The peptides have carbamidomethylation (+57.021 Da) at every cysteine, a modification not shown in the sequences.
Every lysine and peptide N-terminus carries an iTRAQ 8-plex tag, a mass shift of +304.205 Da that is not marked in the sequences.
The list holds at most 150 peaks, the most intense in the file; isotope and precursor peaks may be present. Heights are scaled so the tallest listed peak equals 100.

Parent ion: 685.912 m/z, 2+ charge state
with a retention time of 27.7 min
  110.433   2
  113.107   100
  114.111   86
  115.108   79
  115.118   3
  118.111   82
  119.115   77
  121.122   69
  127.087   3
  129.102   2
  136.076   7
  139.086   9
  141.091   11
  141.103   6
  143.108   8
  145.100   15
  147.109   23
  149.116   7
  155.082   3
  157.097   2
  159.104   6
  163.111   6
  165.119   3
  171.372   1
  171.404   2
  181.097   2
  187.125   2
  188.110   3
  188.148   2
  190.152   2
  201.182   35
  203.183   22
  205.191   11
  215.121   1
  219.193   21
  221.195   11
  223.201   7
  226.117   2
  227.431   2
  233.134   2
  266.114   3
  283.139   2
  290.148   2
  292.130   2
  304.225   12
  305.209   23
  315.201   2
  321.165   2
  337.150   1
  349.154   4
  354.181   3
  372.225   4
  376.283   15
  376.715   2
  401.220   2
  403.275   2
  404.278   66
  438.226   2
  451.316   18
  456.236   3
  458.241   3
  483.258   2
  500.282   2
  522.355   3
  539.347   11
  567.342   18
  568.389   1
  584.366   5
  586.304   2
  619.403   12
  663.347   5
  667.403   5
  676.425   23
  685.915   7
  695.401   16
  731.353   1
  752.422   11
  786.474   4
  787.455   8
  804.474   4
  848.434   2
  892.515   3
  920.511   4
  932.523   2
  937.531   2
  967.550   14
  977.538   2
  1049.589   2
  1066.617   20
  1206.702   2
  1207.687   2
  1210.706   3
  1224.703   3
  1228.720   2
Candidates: {"VYQGPAK": "secure"}
Mods: only the fixed ones; Elemental formula: C49[13C]14H103N15[15N]2O16; Theoretical neutral mass: 1369.8179 Da; Share of listed intensity explained: 69%; Bonds covered: 6 of 6; Neutral mass: 1369.809 Da; Order taken from the database: none
Fragment ions:
tag reporter	113.107
tag reporter	114.111
tag reporter	118.111
tag reporter	115.108
tag reporter	119.115
tag reporter	121.122
b1	404.278
y4	676.425
intact tag	305.209
y1	451.316
b2	567.342
b3	695.401
a1	376.283
y6	967.550
y3	619.403
b4	752.422
a2	539.347
y5-17	787.455
parent^2	685.915
imm(Y)	136.076
a3	667.403
b6	920.511
y5	804.474
a6	892.515
tag reporter	115.118
y2	522.355
internal GPA	226.117
internal QGP	283.139

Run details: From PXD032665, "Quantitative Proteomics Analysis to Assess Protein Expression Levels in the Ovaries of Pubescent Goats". Material from Capra hircus was analysed. Sample details: strain: Anhui white goat; material: ovary; itraq mix: prepubertal and pubertal ovaries. Protein cleavage by trypsin. Acquisition instrument: Q Exactive HF.